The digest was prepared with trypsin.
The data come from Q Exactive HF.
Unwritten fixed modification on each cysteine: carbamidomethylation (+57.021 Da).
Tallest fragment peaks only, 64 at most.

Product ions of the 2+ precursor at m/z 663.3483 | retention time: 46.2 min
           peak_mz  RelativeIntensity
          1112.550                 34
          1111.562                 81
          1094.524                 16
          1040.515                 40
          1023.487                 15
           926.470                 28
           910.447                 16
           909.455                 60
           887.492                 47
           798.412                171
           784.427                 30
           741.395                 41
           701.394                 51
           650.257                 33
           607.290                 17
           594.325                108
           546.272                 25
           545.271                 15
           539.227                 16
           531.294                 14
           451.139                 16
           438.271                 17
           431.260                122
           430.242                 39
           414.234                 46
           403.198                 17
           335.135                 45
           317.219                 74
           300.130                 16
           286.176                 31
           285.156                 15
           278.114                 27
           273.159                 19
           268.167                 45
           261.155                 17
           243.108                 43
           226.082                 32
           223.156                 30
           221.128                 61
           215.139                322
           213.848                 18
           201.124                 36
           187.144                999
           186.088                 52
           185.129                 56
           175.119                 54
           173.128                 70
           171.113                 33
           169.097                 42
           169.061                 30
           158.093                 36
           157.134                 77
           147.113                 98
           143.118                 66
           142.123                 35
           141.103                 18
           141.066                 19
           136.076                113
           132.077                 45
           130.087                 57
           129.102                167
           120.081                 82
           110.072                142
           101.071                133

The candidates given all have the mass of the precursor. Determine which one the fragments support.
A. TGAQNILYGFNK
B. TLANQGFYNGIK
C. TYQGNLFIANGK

Result: B, TLANQGFYNGIK.

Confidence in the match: very strong
Fragment assignments: 147.11 y1; 317.22 y3; 431.26 y4; 594.33 y5; 741.40 y6; 798.41 y7; 926.47 y8; 1040.52 y9; 1111.56 y10; 215.14 b2; 286.18 b3; 129.10 y1-H2O; 130.09 y1-NH3; 414.23 y4-NH3; 909.46 y8-NH3; 1023.49 y9-NH3; 1094.52 y10-NH3; 268.17 b3-H2O; 187.14 a2; 143.12 GI-CO internal; 157.13 LA-CO internal; 158.09 AN-CO internal; 171.11 GI internal; 185.13 LA internal; 186.09 AN internal; 243.11 NQ internal; 278.11 YN internal; 285.16 NGI internal; 300.13 NQG internal; 335.14 YNG internal; 101.07 Imm-Q; 120.08 Imm-F; 136.08 Imm-Y